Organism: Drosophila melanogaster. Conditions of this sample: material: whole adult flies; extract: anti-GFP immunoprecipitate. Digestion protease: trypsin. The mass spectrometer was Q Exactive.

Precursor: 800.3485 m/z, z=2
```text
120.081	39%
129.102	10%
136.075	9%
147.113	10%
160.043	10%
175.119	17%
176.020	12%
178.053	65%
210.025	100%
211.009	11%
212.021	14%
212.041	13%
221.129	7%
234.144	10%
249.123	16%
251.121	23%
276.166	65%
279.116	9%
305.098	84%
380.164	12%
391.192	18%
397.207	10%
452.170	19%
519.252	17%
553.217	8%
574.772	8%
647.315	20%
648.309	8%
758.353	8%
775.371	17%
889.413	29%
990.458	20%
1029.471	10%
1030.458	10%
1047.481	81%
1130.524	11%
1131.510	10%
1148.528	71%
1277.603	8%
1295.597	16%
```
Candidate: [Acetyl]-MMFTGTNQQQDTR (confidence 0.99)
Elemental formula: C64H102N20O24S2; Calculated monoisotopic mass: 1598.6817 Da; Mass error: +0.5 ppm; Intensity explained: 71%; Backbone bonds with an ion: 11 of 12; Measured neutral mass: 1598.682 Da; Residues whose order the peaks leave open: M1-M2
What each peak is:
```text
120.081	39% (imm(F))
129.102	10% (unknown)
136.075	9% (unknown)
147.113	10% (unknown)
160.043	10% (unknown)
175.119	17% (y1)
176.020	12% (unknown)
178.053	65% (unknown)
210.025	100% (unknown)
211.009	11% (unknown)
212.021	14% (unknown)
212.041	13% (unknown)
221.129	7% (FT-CO internal)
234.144	10% (unknown)
249.123	16% (FT internal)
251.121	23% (MF-CO internal)
276.166	65% (y2)
279.116	9% (MF internal)
305.098	84% (b2)
380.164	12% (MFT internal)
391.192	18% (y3)
397.207	10% (unknown)
452.170	19% (b3)
519.252	17% (y4)
553.217	8% (b4)
574.772	8% (y10(2+))
647.315	20% (y5)
648.309	8% (y11(2+))
758.353	8% (y6-NH3)
775.371	17% (y6)
889.413	29% (y7)
990.458	20% (y8)
1029.471	10% (y9-H2O)
1030.458	10% (y9-NH3)
1047.481	81% (y9)
1130.524	11% (y10-H2O)
1131.510	10% (y10-NH3)
1148.528	71% (y10)
1277.603	8% (y11-H2O)
1295.597	16% (y11)
```